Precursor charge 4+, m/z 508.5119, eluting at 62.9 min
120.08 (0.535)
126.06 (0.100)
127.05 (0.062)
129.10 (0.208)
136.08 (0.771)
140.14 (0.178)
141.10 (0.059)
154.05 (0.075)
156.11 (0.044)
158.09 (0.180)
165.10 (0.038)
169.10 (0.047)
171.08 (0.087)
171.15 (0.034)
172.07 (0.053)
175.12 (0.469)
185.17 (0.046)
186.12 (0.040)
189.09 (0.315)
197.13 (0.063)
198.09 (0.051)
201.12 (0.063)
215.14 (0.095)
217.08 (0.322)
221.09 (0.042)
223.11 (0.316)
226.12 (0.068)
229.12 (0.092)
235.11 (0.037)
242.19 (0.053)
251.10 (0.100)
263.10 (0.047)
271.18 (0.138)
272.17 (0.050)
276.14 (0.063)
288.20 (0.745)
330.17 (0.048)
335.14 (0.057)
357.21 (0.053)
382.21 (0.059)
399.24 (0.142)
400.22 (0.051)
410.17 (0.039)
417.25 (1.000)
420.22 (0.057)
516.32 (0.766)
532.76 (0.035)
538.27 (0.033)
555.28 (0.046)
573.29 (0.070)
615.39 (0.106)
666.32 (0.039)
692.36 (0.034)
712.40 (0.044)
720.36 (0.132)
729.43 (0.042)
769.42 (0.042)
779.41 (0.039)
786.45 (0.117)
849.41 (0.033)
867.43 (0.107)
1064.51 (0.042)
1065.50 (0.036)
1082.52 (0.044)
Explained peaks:
- 120.08: imm. F
- 136.08: imm. Y
- 158.09: y1-NH3
- 172.07: GN internal
- 175.12: y1
- 189.09: a2
- 201.12: VE-CO internal
- 217.08: b2
- 221.09: YG internal
- 223.11: SY-CO internal
- 229.12: VE internal
- 235.11: DF-CO internal
- 242.19: LK internal
- 251.10: SY internal
- 263.10: DF internal
- 271.18: y2-NH3
- 276.14: FQ internal
- 288.20: y2
- 330.17: b3
- 335.14: YGN internal
- 357.21: LKD internal
- 399.24: y3-H2O
- 400.22: y3-NH3
- 410.17: DFF internal
- 417.25: y3
- 516.32: y4
- 532.76: b9-H2O^2
- 538.27: KDFF internal
- 555.28: b5-H2O
- 573.29: b5
- 615.39: y5
- 692.36: a6
- 712.40: y6-NH3
- 720.36: b6
- 729.43: y6
- 769.42: y7-NH3
- 786.45: y7
- 849.41: b7-H2O
- 867.43: b7
- 1064.51: b9-H2O
- 1065.50: b9-NH3
- 1082.52: b9
First choice: SELKDFFQSYGNVVELR
Conf.: 0.99
Alternatives: nothing close
Elemental formula: C92H139N23O29; Theoretical neutral mass: 2030.0109 Da; Cleavages seen: 13 of 16; Protein's organism: Homo sapiens

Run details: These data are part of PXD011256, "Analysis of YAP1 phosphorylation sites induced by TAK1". This one is from Homo sapiens. Recorded for this sample: strain: HEK293T; material: cells; genotype: Flag-YAP with HA-TAK1 kinase-dead overexpression; extract: anti-Flag immunoprecipitate (YAP). Digest: trypsin. Fragmentation by HCD; spectra measured on LTQ Orbitrap Elite.